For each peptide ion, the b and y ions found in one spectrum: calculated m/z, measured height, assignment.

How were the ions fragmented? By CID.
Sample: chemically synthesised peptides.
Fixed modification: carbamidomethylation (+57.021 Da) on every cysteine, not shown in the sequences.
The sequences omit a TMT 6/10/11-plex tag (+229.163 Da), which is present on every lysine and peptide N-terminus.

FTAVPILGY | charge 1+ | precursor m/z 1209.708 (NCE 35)
377.239	4	b(1)
478.286	11	b(2)
549.323	37	b(3)
562.324	5	y(5)
648.392	100	b(4)
661.392	1	y(6)
745.445	3	b(5)
858.529	25	b(6)
971.613	34	b(7)
1028.634	15	b(8)

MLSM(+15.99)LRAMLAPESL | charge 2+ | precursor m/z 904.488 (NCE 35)
361.211	6	b(1)
445.229	25	y(4)
516.266	12	y(5)
646.858	31	b(9)++
682.377	94	b(10)++
795.424	31	b(12)++
838.940	100	b(13)++
1292.709	12	b(9)
1334.681	6	y(12)
1363.746	25	b(10)

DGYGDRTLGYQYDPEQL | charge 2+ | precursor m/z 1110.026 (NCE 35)
345.197	2	b(1)
486.256	4	y(4)
728.357	3	b(11)++
737.330	10	b(5)
809.889	3	b(12)++
867.402	100	b(13)++
980.450	6	b(15)++
1044.479	7	b(16)++
1327.648	2	b(10)
1455.707	1	b(11)
1482.722	5	y(12)
1618.770	1	b(12)
1733.797	12	b(13)
1874.856	3	y(16)

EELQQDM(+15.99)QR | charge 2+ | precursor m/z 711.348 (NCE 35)
450.213	43	y(3)
488.255	29	b(2)
601.339	14	b(3)
729.398	14	b(4)
972.484	100	b(6)

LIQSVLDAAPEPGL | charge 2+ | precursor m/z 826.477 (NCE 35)
286.176	46	y(3)
415.219	1	y(4)
512.271	68	y(5)
583.309	25	y(6)
584.397	10	b(3)
654.346	4	y(7)
671.429	1	b(4)
769.373	7	y(8)
770.497	10	b(5)
882.457	2	y(9)
883.581	7	b(6)
981.525	2	y(10)
998.608	4	b(7)
1068.557	2	y(11)
1069.646	26	b(8)
1140.683	100	b(9)
1366.778	40	b(11)

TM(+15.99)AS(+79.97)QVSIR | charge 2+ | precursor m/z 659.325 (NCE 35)
288.203	10	y(2)
301.685	1	y(5)++
331.218	9	b(1)
375.235	41	y(3)
385.184	1	y(6)++
474.303	20	y(4)
478.253	10	b(2)
494.220	2	y(8)++
549.290	10	b(3)
602.362	100	y(5)
716.289	2	b(4)
769.360	7	y(6)
840.398	3	y(7)
844.347	4	b(5)
943.416	33	b(6)
987.433	4	y(8)
1030.448	2	b(7)
1143.532	5	b(8)

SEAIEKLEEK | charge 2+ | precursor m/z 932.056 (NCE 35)
317.202	7	b(1)
376.276	56	y(1)
446.245	38	b(2)
505.318	67	y(2)
517.282	45	b(3)
552.855	38	y(5)++
558.837	8	b(6)++
615.379	15	b(7)++
617.376	22	y(6)++
630.366	52	b(4)
634.361	54	y(3)
673.918	20	y(7)++
679.900	31	b(8)++
709.437	84	y(8)++
744.422	53	b(9)++
747.445	50	y(4)
759.409	86	b(5)
773.958	23	y(9)++
1104.703	73	y(5)
1116.667	46	b(6)
1229.751	44	b(7)
1233.745	64	y(6)
1346.830	29	y(7)
1358.793	100	b(8)
1417.867	45	y(8)
1487.836	83	b(9)
1546.909	17	y(9)

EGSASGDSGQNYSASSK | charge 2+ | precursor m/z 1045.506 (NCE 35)
359.213	9	b(1)
376.276	6	y(1)
416.234	3	b(2)
463.308	8	y(2)
503.266	13	b(3)
550.340	15	y(3)
574.303	10	b(4)
621.377	10	y(4)
661.335	4	b(5)
708.409	22	y(5)
718.357	4	b(6)
758.857	2	y(13)++
833.384	100	b(7)
871.472	12	y(6)
920.416	7	b(8)
977.437	3	b(9)
985.515	13	y(7)
1105.496	7	b(10)
1113.574	3	y(8)
1170.595	9	y(9)
1219.539	8	b(11)
1257.627	81	y(10)
1372.654	4	y(11)
1382.602	12	b(12)
1429.676	8	y(12)
1469.634	6	b(13)
1516.708	10	y(13)
1540.671	3	b(14)
1587.745	3	y(14)
1627.703	5	b(15)
1674.777	1	y(15)
1714.735	3	b(16)
1731.798	8	y(16)